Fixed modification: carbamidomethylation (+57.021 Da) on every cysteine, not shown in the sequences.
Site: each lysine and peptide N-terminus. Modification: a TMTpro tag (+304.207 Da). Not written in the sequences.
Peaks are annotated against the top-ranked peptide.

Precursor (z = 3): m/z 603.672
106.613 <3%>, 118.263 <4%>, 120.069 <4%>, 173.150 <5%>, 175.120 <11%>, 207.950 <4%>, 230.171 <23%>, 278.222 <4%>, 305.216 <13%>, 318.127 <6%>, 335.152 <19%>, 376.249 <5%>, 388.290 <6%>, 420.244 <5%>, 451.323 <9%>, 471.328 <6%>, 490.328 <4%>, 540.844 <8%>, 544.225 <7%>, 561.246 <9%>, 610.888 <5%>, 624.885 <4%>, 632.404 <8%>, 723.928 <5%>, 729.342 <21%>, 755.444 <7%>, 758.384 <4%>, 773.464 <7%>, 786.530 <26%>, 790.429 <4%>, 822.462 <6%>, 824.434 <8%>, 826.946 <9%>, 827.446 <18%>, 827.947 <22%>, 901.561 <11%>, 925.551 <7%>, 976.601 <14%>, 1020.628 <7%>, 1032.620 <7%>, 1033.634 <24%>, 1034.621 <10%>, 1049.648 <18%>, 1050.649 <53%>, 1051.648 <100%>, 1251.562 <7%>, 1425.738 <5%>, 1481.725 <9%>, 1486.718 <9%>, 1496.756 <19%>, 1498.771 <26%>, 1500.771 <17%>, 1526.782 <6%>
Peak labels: y1+ +R at 175.120, y2+ +C at 335.152, y4+ +PE at 561.246, y6+ +PA at 729.342, b1+ +A at 376.249, b5++ at 540.844, b7++ +PA at 624.885, y2-NH3+ at 318.127, y4-NH3+ at 544.225, intact tag at 305.216
Interpretation: AGSQKPAPECR [90%]
Mods: only the fixed ones
Molecular formula: C64[13C]14H131N19[15N]4O23S
Theoretical neutral mass: 1807.9860 Da
Bonds covered: 5 of 10
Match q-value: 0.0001

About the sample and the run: Material from Mus musculus was analysed. Sample conditions: material: medial prefrontal cortex. Proteins were cut into peptides with trypsin. Mass spectrometer used: Orbitrap Fusion Lumos.